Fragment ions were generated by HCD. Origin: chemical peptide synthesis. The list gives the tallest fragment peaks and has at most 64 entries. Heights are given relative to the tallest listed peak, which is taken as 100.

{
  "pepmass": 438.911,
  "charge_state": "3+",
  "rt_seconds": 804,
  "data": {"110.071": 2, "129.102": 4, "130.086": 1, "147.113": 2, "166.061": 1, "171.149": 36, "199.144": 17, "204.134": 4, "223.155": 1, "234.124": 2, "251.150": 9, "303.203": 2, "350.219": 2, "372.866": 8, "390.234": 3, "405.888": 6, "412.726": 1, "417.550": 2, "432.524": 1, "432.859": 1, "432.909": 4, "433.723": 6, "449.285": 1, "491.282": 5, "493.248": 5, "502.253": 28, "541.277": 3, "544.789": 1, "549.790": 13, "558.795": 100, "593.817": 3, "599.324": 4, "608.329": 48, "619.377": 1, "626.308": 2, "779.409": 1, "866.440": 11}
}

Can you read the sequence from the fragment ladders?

A precursor at m/z 438.911 with charge 3+ means a neutral mass of 1313.711 Da.

Here is the y series, read from the C-terminus and starting from water plus a proton (19.018):
y1 147.113: +128.095 = K
y2 204.134: +57.021 = G
y3 303.203: +99.069 = V
y4 390.234: +87.031 = S
y5 491.282: +101.048 = T
y6 619.377: +128.095 = K
y7 779.409: +160.032 = C(+57.02)
y8 866.440: +87.031 = S
Step from the final y ion to the whole peptide (MH+): 448.28 = an unread stretch

Beginning at a proton (1.007), read the b ions from the N-terminus:
b2 199.144: +198.137 = a mass that would fit V + V
b4 449.285: +250.141 = possibly H + L/I (order not shown)

So far the sequence reads {198.137}{250.141}SC(+57.02)KTSVGK, with masses in place of the unread parts.

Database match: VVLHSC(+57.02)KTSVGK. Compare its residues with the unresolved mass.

VV weighs 198.137, for the gap of 198.137.
LH weighs 250.143, for the gap of 250.141.
Total: 1313.713 Da calculated, 1313.711 Da from the precursor.

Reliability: confident, 99%
Annotated peaks:
147.113  y1
204.134  y2
303.203  y3
390.234  y4
491.282  y5
619.377  y6
779.409  y7
866.440  y8
433.723  y8^2
502.253  y9^2
558.795  y10^2
372.866  y10^3
608.329  y11^2
405.888  y11^3
199.144  b2
449.285  b4
412.726  b7^2
129.102  y1-H2O
130.086  y1-NH3
493.248  y9-H2O^2
549.790  y10-H2O^2
599.324  y11-H2O^2
171.149  a2
432.909  parent-H2O^3
223.155  internal LH-CO
251.150  internal LH
350.219  internal VLH
110.071  imm. H